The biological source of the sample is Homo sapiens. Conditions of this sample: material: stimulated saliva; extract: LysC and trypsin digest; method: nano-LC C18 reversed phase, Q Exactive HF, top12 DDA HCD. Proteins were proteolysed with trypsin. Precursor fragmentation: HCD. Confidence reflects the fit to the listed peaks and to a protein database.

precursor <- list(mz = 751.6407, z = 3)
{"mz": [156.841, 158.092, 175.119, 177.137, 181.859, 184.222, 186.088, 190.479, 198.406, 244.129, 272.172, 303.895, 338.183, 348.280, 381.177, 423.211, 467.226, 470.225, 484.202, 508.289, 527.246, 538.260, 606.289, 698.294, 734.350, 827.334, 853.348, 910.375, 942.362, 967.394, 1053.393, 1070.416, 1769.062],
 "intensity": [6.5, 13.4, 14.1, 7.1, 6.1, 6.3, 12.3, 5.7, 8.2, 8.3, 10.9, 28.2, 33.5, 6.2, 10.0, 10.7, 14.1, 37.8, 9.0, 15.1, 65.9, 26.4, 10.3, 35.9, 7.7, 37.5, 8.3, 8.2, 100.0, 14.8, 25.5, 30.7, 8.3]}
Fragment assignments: y1 +R 175.119 | y2 +Y 338.183 | y3 +E 467.226 | y4 +A 538.260 | y5 +C(cam) 698.294 | y6 +E 827.334 | y7 +D 942.362 | y8 +Q 1070.416 | b2 +NA 186.088 | b11 853.348 | b12 +G 910.375 | b13 +G 967.394 | b13 2+ 484.202 | y8-NH3 1053.393 | a2 158.092
Peptide call: NAAGHGSSGGGGGNTQDEC(cam)AEYR with an M+1 precursor, probable, 90%
Modified residues: carbamidomethylation on C19 | Chemical formula: C86H130N32O38S | Monoisotopic mass: 2250.8944 Da | From protein: Serine protease inhibitor Kazal-type 5 (SPINK5, Q9NQ38) | Protein's organism: Homo sapiens | Observed mass: 2251.900 Da (M+1 peak)